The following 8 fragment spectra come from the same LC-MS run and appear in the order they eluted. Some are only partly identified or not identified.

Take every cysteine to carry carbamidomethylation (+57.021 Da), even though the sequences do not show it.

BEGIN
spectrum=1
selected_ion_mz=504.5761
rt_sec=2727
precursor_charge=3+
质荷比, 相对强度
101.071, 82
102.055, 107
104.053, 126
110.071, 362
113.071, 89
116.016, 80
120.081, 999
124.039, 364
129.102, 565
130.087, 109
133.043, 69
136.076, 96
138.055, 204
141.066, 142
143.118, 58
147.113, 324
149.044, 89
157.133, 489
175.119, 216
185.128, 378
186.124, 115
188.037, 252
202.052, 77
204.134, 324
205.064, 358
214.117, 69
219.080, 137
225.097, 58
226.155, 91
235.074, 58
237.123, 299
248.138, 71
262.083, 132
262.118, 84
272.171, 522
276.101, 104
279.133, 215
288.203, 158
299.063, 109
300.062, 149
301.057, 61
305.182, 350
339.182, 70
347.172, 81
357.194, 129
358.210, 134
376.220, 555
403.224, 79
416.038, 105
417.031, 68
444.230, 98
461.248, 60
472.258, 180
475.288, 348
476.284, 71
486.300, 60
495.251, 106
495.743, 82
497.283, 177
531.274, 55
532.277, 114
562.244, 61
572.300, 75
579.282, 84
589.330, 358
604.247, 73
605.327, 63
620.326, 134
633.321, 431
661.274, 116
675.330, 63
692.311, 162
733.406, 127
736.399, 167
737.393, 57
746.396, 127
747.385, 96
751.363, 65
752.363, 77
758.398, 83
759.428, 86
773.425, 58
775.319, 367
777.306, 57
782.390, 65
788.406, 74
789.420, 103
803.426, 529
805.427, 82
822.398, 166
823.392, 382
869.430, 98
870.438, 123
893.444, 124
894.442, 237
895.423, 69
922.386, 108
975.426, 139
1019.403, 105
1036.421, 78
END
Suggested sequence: KPMSCGNFNVATGK as its M+1 isotope (prob. 99%)
Peak assignments:
104.053	M immonium
120.081	F immonium
129.102	y1-H2O
130.087	y1-NH3
133.043	C(cam) immonium
147.113	y1
186.124	y2-H2O
204.134	y2
226.155	b2
305.182	y3
339.182	b3-H2O
357.194	b3
358.210	y4-H2O
376.220	y4
444.230	b4
475.288	y5
572.300	y6-NH3
589.330	y6
604.247	b5
661.274	b6
736.399	y7
775.319	b7
922.386	b8
1019.403	b9-NH3
1036.421	b9

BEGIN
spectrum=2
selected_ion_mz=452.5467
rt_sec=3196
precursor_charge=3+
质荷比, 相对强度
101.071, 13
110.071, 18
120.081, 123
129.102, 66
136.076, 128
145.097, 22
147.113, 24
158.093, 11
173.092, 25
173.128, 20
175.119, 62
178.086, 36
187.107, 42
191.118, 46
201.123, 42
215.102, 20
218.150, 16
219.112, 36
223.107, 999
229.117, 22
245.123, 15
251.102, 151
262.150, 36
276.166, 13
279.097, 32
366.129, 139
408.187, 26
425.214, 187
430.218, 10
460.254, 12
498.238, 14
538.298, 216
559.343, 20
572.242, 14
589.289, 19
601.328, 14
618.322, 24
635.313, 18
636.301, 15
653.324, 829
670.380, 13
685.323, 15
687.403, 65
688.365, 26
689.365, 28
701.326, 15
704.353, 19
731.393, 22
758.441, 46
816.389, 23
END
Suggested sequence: GVTCHVTYFDR as its M+1 isotope (prob. 20%) / KCKMPNGDYSR (prob. 15%) / something unlisted (prob. 65%)
Different peptides fit this precursor.
Peak assignments under the best match:
110.071	H immonium
120.081	F immonium
129.102	a2
136.076	Y immonium
158.093	y1-NH3
175.119	y1
219.112	y3++
636.301	b6-H2O
701.326	y5

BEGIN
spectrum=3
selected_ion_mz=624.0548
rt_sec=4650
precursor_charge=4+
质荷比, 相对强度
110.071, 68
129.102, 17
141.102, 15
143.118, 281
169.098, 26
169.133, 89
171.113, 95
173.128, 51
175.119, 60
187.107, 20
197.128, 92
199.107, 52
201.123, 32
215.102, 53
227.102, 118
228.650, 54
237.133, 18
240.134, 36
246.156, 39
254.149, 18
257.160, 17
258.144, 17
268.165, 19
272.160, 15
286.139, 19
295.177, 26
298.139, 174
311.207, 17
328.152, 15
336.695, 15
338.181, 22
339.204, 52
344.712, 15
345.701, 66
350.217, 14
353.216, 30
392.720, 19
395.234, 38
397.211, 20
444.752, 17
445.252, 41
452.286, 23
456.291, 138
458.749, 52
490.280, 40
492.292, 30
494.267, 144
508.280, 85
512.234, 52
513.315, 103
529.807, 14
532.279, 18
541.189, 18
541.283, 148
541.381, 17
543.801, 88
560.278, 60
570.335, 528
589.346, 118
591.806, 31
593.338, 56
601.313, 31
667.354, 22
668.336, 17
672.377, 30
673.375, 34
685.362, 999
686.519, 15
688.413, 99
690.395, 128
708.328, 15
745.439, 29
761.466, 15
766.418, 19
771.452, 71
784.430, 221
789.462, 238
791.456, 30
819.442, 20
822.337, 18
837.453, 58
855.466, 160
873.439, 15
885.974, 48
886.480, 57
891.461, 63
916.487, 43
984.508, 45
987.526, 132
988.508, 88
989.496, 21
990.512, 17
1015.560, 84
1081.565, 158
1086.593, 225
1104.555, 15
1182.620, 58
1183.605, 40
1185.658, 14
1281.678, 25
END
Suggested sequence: GITVASHDDATLSHVDEAIDNGVR as its M+1 isotope (prob. 90%)
Peak assignments:
110.071	H immonium
143.118	a2
171.113	b2
175.119	y1
254.149	b3-H2O
257.160	y2-NH3
272.160	b3
353.216	b4-H2O
445.252	y4
560.278	y5
873.439	y8

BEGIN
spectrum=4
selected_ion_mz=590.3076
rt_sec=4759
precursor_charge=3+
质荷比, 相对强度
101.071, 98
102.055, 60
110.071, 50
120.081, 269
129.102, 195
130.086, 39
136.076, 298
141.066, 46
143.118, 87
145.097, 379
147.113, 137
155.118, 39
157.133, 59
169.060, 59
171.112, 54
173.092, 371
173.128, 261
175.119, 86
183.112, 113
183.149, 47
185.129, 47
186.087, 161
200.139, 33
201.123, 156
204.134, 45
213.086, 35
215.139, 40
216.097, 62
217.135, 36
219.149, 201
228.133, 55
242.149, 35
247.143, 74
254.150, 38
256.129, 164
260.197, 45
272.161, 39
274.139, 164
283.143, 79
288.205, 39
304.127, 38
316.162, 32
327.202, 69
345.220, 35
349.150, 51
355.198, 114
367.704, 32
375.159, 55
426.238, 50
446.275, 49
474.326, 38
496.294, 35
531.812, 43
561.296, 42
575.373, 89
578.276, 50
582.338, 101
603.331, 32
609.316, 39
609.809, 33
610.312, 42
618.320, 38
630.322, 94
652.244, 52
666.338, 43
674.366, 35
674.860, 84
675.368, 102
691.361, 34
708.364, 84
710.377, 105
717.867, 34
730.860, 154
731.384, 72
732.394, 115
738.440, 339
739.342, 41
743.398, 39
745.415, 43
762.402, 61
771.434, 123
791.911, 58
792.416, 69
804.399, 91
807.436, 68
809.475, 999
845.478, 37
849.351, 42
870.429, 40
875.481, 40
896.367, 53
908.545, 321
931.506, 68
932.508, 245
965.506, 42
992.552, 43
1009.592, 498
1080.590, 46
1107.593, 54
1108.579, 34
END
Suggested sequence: ANYALQDGKVFDTIGR as its M+1 isotope (prob. 99%)
Peak assignments:
101.071	Q immonium
120.081	F immonium
136.076	Y immonium
169.060	b2-NH3
175.119	y1
186.087	b2
345.220	y3
349.150	b3
446.275	y4
561.296	y5
609.316	y11-H2O++
609.809	y11-NH3++
610.312	y11-NH3++ isotope
618.320	y11++
666.338	y12-NH3++
674.860	y12++
708.364	y6
710.377	y13++
791.911	y14++
792.416	y14++ isotope
807.436	y7
992.552	y9
1107.593	y10

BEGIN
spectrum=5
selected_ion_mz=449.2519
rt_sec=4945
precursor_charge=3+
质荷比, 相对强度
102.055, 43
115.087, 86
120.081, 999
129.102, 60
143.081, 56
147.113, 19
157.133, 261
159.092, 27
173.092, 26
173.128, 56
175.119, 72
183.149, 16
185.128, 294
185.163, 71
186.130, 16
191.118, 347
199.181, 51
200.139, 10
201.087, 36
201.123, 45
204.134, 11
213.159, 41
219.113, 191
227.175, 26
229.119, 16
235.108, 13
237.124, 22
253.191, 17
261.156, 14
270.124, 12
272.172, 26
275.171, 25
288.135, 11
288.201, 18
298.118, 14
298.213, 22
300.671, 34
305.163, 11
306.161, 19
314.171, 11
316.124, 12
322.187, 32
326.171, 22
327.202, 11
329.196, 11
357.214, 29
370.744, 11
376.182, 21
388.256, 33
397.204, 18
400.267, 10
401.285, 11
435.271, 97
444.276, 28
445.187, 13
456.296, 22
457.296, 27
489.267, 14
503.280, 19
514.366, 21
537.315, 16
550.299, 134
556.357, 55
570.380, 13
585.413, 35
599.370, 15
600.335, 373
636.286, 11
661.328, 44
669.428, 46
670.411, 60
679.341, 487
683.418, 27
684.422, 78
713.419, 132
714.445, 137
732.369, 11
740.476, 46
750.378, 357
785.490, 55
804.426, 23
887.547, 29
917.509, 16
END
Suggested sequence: AAEWFALGVKPR as its M+1 isotope (prob. 90%)
Peak assignments:
102.055	E immonium
115.087	a2
120.081	F immonium
143.081	b2
159.092	W immonium
175.119	y1
272.172	y2
370.744	y7++
400.267	y3
444.276	y8++
537.315	y9++
556.357	y5
740.476	y7
887.547	y8

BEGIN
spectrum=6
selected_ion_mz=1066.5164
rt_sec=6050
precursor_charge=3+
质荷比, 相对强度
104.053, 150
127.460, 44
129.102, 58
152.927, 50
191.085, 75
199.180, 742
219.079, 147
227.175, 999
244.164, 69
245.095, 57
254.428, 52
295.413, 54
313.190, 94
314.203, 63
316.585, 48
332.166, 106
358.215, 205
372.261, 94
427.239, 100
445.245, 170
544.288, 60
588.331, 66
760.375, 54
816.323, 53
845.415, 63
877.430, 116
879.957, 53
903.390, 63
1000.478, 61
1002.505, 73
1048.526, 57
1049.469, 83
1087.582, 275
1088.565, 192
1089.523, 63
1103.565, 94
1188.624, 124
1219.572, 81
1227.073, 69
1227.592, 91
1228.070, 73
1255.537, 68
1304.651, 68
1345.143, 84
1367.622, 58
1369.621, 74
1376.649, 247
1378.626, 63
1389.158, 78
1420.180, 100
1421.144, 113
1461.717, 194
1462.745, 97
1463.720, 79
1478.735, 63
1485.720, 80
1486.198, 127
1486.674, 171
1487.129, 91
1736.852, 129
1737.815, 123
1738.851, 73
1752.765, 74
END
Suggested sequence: ILMSPMATTGQEAIGSM[Oxidation]GTDTPISAMSEKPK as its M+1 isotope (prob. 45%) / ILMSPM[Oxidation]ATTGQEAIGSMGTDTPISAMSEKPK as its M+1 isotope (prob. 40%)
The site of the modification is ambiguous.
Peak assignments under the best match:
104.053	M immonium
129.102	y1-H2O
191.085	internal MS-CO
199.180	a2
219.079	internal MS
227.175	b2
244.164	y2
358.215	b3
372.261	y3
427.239	b4-H2O
445.245	b4
544.288	y10++
588.331	y5
845.415	b8
877.430	y8
1087.582	y10
1188.624	y11
1227.073	y24++
1367.622	y27-H2O++
1376.649	y27++
1420.180	y28++
1461.717	y14

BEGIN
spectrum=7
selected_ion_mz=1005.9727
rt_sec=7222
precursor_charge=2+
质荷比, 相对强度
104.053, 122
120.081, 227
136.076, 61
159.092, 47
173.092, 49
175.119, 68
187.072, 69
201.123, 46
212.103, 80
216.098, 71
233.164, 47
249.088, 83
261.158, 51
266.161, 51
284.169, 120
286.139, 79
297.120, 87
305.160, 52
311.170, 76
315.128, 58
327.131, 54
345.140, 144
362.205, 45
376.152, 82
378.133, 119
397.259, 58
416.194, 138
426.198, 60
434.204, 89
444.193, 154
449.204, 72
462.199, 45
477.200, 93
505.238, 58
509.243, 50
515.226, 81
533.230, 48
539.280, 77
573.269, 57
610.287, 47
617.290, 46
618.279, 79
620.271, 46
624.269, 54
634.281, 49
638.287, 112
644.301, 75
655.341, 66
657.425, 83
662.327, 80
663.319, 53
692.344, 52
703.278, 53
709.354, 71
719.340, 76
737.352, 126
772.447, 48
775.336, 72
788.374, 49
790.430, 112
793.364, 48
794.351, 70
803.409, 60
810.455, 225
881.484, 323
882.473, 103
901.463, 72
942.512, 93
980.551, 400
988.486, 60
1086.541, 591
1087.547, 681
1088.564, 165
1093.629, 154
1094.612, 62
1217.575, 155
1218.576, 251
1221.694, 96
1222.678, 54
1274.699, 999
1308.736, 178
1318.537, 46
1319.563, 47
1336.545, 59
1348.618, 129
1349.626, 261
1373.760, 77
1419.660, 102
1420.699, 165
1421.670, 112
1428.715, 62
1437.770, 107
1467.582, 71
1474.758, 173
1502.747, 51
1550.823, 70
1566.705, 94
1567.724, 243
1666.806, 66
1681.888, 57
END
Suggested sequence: SAGEVFAMMPADELDALSR as its M+1 isotope (prob. 99%)
Peak assignments:
104.053	M immonium
120.081	F immonium
175.119	y1
216.098	b3
327.131	b4-H2O
345.140	b4
426.198	b5-H2O
573.269	b6-H2O
644.301	b7-H2O
775.336	b8-H2O
793.364	b8
1086.541	y10
1087.547	y10 isotope
1217.575	y11
1218.576	y11 isotope
1318.537	b13-H2O
1336.545	b13
1348.618	y12
1349.626	y12 isotope
1419.660	y13
1566.705	y14

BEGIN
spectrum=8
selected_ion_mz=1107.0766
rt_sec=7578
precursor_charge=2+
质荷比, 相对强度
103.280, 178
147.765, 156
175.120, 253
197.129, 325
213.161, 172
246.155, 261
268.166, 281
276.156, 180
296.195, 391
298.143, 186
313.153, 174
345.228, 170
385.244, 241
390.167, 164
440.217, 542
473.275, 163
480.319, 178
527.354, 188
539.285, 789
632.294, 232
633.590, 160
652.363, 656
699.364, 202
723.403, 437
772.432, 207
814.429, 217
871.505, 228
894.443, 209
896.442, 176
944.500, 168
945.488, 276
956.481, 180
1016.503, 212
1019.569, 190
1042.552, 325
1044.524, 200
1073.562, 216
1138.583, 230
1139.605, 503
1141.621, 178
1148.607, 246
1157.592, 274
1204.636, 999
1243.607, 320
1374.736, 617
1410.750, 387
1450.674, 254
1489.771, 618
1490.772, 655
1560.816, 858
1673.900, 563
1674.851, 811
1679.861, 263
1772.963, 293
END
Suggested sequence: AGDPVVLADGIGEFVEANIVAR as its M+1 isotope (prob. 90%)
Peak assignments:
175.120	y1
197.129	internal PV
213.161	internal VL
246.155	y2
345.228	y3
440.217	b5
480.319	internal PVVLA
539.285	b6
652.363	b7
723.403	b8
772.432	y7
871.505	y8
1042.552	y20++
1204.636	y11
1374.736	y13
1489.771	y14
1490.772	y14 isotope
1560.816	y15
1673.900	y16
1772.963	y17

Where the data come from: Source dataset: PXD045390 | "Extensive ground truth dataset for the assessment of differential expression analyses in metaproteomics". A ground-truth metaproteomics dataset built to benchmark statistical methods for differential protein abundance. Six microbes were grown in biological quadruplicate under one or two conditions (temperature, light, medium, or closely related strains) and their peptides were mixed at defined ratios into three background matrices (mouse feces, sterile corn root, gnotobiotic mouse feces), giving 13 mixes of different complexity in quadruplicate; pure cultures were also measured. FASP (pure cultures, matrix 1) or S-Trap (matrices 2, 3) lysis and tryptic digestion, C18 desalting; peptides mixed at defined ratios; 1 µg on 75 cm C18 nanoLC, 140 min gradient, Orbitrap Exploris 480 DDA top15. Digestion of the proteins employed trypsin. Note that the data were acquired on Orbitrap Exploris 480 with HCD fragmentation.